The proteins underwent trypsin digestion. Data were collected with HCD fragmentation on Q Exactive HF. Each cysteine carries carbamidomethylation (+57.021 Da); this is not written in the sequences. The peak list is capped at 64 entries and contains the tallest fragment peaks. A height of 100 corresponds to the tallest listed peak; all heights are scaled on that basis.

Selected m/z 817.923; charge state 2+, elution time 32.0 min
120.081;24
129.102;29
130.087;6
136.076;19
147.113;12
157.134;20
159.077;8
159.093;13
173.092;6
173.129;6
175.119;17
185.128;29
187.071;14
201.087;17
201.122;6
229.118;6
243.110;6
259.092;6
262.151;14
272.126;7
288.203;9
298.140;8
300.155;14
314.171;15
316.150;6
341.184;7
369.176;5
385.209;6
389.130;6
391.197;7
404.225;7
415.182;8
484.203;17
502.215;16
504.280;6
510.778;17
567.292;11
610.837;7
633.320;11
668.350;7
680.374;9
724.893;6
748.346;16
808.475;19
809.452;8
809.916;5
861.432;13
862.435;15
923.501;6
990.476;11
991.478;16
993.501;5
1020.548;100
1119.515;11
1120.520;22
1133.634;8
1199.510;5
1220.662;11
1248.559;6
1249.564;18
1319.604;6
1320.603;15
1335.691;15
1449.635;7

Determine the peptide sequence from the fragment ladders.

The precursor, m/z 817.923 with charge state 2+, has neutral mass 1633.831 Da.

The y-ion series, read from the C-terminus, with a start of 19.018 (water plus a proton):
y1 175.119: +156.101 = R
y ion 404.225: +229.106 = a gap consistent with Q + T
y ion 567.292: +163.067 = Y
y ion 680.374: +113.082 = L/I
y ion 808.475: +128.101 = K
y ion 923.501: +115.026 = D
y ion 1020.548: +97.047 = P
y ion 1133.634: +113.086 = L/I
y ion 1220.662: +87.028 = S
y ion 1335.691: +115.029 = D
Final y -> MH+: 299.15 = a gap consistent with L/I + W

The b series goes from the N-terminus, and its starting value is a proton (1.007):
b ion 187.071: +186.064 = a gap consistent with W, or A + D, or E + G
b ion 300.155: +113.084 = L/I
b ion 415.182: +115.027 = D
b ion 502.215: +87.033 = S

Together the steps give <186.064>LDSLPDKLY<229.106>R, with each open stretch written as its mass. Leu and Ile weigh the same, so both are written L.

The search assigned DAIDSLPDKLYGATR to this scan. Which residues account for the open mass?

186.064 Da is DA, whose residues add up to 186.064.
229.106 Da is GAT, whose residues add up to 229.106.
Total: 1633.831 Da calculated, 1633.831 Da from the precursor.

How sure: 0.99
Peak annotations:
175.12: y1
404.23: y4
567.29: y5
680.37: y6
808.48: y7
923.50: y8
1020.55: y9
510.78: y9^2+
1133.63: y10
1220.66: y11
610.84: y11^2+
1335.69: y12
668.35: y12^2+
724.89: y13^2+
187.07: b2
300.16: b3
415.18: b4
502.22: b5
484.20: b5-18
159.08: a2
173.09: int(AT)
173.13: int(SL-28)
201.12: int(SL)
229.12: int(ID)
298.14: int(IDS-18)
316.15: int(IDS)
341.18: int(PDK)
136.08: Imm-Y
Probable second peptide in the scan: LAEAEEELDELESR (2+), giving b2 185.13, y2 262.15, b3 314.17, b4 385.21, y3 391.20, y4 504.28, y5 633.32, y6 748.35, y7 861.43, y8 990.48, y9 1119.52, y10 1248.56, y11 1319.60